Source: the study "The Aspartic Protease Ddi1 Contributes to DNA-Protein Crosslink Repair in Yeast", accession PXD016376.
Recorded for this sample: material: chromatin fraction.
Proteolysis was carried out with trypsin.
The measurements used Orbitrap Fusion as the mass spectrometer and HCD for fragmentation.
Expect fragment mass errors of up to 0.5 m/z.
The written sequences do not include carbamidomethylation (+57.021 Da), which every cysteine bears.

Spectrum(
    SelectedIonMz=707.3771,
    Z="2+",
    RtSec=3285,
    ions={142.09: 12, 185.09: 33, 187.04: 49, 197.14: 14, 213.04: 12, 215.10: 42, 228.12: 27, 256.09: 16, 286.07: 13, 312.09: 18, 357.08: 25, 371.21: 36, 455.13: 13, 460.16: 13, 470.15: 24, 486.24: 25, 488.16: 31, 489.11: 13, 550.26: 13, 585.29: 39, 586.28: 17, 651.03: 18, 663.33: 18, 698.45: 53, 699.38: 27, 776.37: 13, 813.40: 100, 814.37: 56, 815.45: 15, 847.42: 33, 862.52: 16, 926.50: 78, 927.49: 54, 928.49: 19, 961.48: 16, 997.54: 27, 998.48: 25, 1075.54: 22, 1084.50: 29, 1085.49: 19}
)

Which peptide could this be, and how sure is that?
LTDSAIDIVDSVR(+10)
Confidence: secure

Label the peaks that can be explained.
185.09 y1 | 187.04 a2 | 197.14 b2-H2O | 215.10 b2 | 312.09 b3-H2O | 371.21 y3 | 460.16 a5 | 470.15 b5-H2O | 486.24 y4 | 488.16 b5 | 489.11 b5 isotope | 585.29 y5 | 586.28 y5 isotope | 651.03 y12++ | 813.40 y7 | 814.37 y7 isotope | 926.50 y8 | 927.49 y8 isotope | 928.49 b9 | 997.54 y9 | 1084.50 y10 | 1085.49 y10 isotope

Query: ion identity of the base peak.
The peak at m/z 813.40 is the ion y7, which here means the last 7 residues (DIVDSVR), charge 1+.

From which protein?
DNA-directed RNA polymerase I subunit RPA49 (RPA49, Q01080), residues 154 to 166.